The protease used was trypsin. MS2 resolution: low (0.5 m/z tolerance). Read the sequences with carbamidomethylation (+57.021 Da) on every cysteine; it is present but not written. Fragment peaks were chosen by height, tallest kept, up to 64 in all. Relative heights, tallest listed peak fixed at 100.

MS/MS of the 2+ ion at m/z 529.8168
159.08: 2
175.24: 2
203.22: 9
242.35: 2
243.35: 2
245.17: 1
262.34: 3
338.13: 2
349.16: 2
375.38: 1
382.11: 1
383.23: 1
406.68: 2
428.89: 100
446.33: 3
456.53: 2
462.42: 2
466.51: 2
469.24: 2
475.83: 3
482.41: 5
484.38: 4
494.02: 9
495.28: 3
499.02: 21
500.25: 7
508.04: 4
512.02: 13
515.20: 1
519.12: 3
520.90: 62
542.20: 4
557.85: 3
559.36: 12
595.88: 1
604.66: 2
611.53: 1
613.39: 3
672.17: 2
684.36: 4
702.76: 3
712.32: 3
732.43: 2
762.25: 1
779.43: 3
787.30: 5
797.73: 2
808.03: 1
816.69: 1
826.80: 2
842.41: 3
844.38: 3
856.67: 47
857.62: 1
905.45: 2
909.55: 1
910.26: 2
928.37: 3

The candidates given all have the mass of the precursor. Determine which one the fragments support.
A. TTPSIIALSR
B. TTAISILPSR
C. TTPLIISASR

A

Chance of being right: 99%
Peak annotations: 203.22 is b2; 262.34 is y2; 428.89 is y8(2+); 446.33 is y4; 482.41 is b5-H2O; 520.90 is precursor-H2O(2+); 559.36 is y5; 613.39 is b6; 684.36 is b7; 779.43 is b8-H2O; 856.67 is y8; 857.62 is y8 13C